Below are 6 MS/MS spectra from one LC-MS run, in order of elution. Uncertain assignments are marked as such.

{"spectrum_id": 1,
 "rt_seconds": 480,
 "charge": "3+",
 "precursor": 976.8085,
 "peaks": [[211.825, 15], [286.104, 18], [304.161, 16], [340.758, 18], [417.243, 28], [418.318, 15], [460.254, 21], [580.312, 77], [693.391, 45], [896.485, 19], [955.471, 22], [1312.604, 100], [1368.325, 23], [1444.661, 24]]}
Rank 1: LPSNLLFENATSDTINQDMMLYIER, high
Calculated mass: 2927.4045 Da
Precursor error: -0.3 ppm
Explained intensity: 70%
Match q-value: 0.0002
Neutral mass: 2927.404 Da
Stretches of unproven order: L1-I15, N16-D18, E24-R25
Peak identities: 304.161 (y2), 417.243 (y3), 580.312 (y4), 693.391 (y5), 955.471 (y7), 1312.604 (y10), 896.485 (b8-H2O)

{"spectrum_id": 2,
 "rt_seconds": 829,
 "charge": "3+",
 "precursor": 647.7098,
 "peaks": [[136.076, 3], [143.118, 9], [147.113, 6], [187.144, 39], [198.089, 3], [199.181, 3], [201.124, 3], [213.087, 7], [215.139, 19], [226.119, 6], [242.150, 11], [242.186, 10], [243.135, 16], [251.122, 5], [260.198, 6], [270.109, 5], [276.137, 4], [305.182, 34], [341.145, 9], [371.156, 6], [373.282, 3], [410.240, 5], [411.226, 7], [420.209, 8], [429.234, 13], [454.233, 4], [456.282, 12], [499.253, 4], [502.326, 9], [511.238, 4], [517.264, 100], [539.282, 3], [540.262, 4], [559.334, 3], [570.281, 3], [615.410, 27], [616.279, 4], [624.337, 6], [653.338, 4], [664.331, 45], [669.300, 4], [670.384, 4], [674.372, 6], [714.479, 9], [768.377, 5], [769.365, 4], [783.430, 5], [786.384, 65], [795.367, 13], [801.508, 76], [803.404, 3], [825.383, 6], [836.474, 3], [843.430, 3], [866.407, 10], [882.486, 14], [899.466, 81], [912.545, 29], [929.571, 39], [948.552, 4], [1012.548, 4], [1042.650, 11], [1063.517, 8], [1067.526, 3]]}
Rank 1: M[Oxidation]KPQDIGIIQSVLEIIK, very high
Calculated mass: 1940.1016 Da
Precursor error: +3.1 ppm
Explained intensity: 60%
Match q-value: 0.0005
Neutral mass: 1940.108 Da
Stretches of unproven order: M1-K2, P3-D5, I6-G7
Peak identities: 147.113 (y1), 260.198 (y2), 373.282 (y3), 187.144 (y3²⁺), 502.326 (y4), 615.410 (y5), 714.479 (y6), 801.508 (y7), 929.571 (y8), 1042.650 (y9), 276.137 (b2), 616.279 (b5), 786.384 (b7), 899.466 (b8), 1012.548 (b9), 242.186 (y2-H2O), 912.545 (y8-NH3), 456.282 (y8-H2O²⁺), 768.377 (b7-H2O), 769.365 (b7-NH3), 948.552 (b9-CH4SO), 215.139 (internal-LE-CO), 226.119 (internal-PQ), 242.150 (internal-IQ), 243.135 (internal-LE), 341.145 (internal-PQD), 429.234 (internal-SVLE), 454.233 (internal-PQDI), 624.337 (internal-PQDIGI)

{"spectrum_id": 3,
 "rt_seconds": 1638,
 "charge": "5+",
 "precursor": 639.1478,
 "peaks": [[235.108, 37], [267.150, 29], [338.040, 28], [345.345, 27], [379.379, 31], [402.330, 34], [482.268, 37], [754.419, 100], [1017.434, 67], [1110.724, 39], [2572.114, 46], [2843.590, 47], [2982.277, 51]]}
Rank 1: SFGQLLSPKAWIDQMKAYFLISGKPHTK, low
Neutral mass: 3190.703 Da
Peak identities: 482.268 (y4), 754.419 (y7), 235.108 (b2)

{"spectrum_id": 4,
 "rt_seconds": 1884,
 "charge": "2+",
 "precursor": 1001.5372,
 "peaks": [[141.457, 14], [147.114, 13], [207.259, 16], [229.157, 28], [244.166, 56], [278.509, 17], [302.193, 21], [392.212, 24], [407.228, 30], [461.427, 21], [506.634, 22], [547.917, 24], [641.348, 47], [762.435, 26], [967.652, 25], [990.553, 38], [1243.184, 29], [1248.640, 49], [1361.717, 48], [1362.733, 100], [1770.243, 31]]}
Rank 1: GVLEEILEEEVIIEYPK, high
Calculated mass: 2001.0558 Da
Precursor error: +2.0 ppm
Explained intensity: 45%
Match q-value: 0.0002
Neutral mass: 2001.060 Da
Stretches of unproven order: G1-I6, E10-V11, I12-E14
Peak identities: 147.114 (y1), 244.166 (y2), 407.228 (y3), 762.435 (y6), 990.553 (y8), 1248.640 (y10), 1361.717 (y11), 641.348 (b6)

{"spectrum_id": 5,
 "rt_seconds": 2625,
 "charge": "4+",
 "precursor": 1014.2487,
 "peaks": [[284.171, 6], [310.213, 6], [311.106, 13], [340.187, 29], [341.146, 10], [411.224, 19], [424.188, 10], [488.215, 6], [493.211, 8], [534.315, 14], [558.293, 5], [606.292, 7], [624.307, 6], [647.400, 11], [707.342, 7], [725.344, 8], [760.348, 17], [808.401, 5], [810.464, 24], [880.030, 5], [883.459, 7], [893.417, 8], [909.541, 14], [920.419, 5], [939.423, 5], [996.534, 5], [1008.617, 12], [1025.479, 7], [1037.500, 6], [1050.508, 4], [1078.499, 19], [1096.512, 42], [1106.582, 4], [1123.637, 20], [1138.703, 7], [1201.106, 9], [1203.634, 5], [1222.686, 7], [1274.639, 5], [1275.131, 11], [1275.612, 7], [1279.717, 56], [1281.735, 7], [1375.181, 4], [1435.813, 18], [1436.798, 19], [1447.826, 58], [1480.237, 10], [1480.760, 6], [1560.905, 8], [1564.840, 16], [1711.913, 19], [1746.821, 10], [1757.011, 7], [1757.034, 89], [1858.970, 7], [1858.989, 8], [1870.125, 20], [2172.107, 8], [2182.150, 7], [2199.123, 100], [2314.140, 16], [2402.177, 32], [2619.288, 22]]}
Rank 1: YM[Oxidation]LSLTWNAPIEAFSDPNEFFEGVGVDVVYLHLHK, high; alternatively YM[Oxidation]LSLTWNAPIEAFNDPSEFFEGVGVDVVYLHLHK, very low
Calculated mass: 4052.9659 Da
Precursor error: -0.0 ppm
Explained intensity: 60%
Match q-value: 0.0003
Neutral mass: 4052.966 Da
Stretches of unproven order: Y1-M2, S4-L5, W7-N8, P10-E12, P17-E19, G23-V24, D27-V28, H32-L33, H34-K35
Peak identities (best match): 284.171 (y2), 534.315 (y4), 647.400 (y5), 810.464 (y6), 909.541 (y7), 1123.637 (y9), 1222.686 (y10), 1279.717 (y11), 1435.813 (y13), 1564.840 (y14), 1711.913 (y15), 1858.989 (y16), 2199.123 (y19), 2314.140 (y20), 1201.106 (y21²⁺), 1274.639 (y22²⁺), 2619.288 (y23), 311.106 (b2), 424.188 (b3), 624.307 (b5), 725.344 (b6), 1025.479 (b8), 1096.512 (b9), 1106.582 (y9-NH3), 493.211 (b4-H2O), 606.292 (b5-H2O), 707.342 (b6-H2O), 893.417 (b7-H2O), 1078.499 (b9-H2O), 340.187 (internal-PIE), 341.146 (internal-PNE), 411.224 (internal-APIE), 488.215 (internal-PNEF), 558.293 (internal-PIEAF), 1275.131 (y22²⁺ M+1)

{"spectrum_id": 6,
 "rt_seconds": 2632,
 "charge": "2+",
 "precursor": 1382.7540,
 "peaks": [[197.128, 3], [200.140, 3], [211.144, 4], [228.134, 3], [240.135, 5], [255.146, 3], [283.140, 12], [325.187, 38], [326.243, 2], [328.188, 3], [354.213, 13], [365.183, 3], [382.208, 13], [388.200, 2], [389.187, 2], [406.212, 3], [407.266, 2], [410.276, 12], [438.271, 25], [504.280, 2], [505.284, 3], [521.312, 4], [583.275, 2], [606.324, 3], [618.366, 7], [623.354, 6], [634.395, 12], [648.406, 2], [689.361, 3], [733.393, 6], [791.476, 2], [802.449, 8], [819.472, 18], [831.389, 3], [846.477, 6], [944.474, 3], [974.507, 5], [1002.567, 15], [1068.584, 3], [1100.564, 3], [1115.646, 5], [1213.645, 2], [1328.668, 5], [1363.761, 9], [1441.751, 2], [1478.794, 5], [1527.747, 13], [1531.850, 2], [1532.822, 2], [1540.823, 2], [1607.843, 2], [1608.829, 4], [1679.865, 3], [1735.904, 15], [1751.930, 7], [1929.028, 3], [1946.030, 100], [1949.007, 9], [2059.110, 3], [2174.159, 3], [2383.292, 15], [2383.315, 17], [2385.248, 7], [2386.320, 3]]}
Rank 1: ANPVPINIPIGAEDTFIGVIDLVQMK, very high
Calculated mass: 2763.4881 Da
Precursor error: +1.9 ppm
Explained intensity: 75%
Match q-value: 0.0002
Neutral mass: 2763.493 Da
Stretches of unproven order: A1-P3, P5-N7, P9-I10, G11-A12, T15-F16, G18-V19, Q24-K26
Peak identities: 406.212 (y3), 505.284 (y4), 618.366 (y5), 733.393 (y6), 846.477 (y7), 1002.567 (y9), 1115.646 (y10), 1363.761 (y12), 1478.794 (y13), 1607.843 (y14), 1735.904 (y16), 1946.030 (y18), 2059.110 (y19), 2383.292 (y22), 283.140 (b3), 382.208 (b4), 819.472 (b8), 388.200 (y3-H2O), 389.187 (y3-NH3), 365.183 (b4-NH3), 689.361 (b7-NH3), 802.449 (b8-NH3), 255.146 (a3), 354.213 (a4), 791.476 (a8), 197.128 (internal-PV), 200.140 (internal-IN-CO), 211.144 (internal-PI), 228.134 (internal-IN), 325.187 (internal-PIN), 328.188 (internal-VID), 407.266 (internal-PVPI), 438.271 (internal-PINI), 521.312 (internal-PVPIN), 583.275 (internal-PIGAED), 634.395 (internal-PVPINI), 648.406 (internal-PINIPI)

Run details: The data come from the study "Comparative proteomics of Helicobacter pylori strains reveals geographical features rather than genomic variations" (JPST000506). The sample: organism: Helicobacter pylori. Proteins were cut into peptides with trypsin.